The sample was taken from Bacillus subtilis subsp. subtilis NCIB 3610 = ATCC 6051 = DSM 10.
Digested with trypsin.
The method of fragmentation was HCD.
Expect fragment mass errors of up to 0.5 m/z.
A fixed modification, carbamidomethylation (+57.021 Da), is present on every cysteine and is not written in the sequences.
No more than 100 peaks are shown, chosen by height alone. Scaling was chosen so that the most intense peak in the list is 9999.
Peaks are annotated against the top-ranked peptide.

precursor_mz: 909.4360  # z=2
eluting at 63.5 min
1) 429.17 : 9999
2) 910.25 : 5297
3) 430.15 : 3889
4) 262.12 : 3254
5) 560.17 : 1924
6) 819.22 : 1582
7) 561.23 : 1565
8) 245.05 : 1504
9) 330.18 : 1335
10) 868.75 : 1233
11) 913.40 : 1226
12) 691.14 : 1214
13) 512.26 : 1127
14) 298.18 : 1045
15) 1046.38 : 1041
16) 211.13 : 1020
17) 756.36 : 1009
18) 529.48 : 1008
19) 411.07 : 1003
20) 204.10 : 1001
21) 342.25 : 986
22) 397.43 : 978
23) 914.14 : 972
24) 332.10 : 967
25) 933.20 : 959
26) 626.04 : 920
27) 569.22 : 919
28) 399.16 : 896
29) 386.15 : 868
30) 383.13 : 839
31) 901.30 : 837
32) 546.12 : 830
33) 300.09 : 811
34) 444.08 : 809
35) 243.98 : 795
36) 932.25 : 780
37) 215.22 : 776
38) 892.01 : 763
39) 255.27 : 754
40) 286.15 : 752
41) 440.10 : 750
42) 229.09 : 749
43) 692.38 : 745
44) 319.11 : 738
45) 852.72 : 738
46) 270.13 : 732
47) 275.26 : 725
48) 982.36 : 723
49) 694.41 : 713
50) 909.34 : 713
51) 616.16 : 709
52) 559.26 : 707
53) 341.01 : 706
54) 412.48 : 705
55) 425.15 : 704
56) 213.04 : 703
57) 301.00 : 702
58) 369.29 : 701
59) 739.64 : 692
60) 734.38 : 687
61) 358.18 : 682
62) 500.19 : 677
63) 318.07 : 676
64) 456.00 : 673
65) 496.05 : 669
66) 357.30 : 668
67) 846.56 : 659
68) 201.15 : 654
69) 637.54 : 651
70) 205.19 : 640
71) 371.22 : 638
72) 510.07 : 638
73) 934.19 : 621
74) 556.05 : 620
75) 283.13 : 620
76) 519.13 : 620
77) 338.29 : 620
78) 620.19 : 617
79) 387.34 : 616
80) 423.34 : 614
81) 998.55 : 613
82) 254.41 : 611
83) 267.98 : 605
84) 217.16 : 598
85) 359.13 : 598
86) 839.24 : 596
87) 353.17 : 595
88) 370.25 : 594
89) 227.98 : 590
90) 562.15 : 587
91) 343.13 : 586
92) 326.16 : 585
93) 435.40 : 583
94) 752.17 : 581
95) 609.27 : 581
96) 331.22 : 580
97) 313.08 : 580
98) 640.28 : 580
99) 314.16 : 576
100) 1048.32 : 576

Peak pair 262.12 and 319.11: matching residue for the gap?
The gap comes to 56.99. The residue that fits is glycine (G), residue mass 57.02.

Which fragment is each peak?
y2: 204.10
y4: 332.10
y5: 429.17
y6: 560.17
y7: 691.14
y8: 819.22
b2: 262.12
b3: 319.11
y5-H2O: 411.07
b2-H2O: 243.98
b2-NH3: 245.05
b4-NH3: 399.16
b5-NH3: 512.26
b6-H2O: 626.04
b7-NH3: 756.36
b9-NH3: 982.36
a6: 616.16
y5 iso1: 430.15

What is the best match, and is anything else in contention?
1) NM[Oxidation]GPLDELLQMMPGAGK, 0.99

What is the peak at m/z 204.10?
What appears at m/z 204.10 is y2, namely the last 2 residues (GK), charge 1+.

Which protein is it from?
Signal recognition particle protein (ffh, P37105), residues 343 to 359.

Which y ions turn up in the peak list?
y2, y4, y5, y6, y7 and y8.

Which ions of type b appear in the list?
b2 and b3.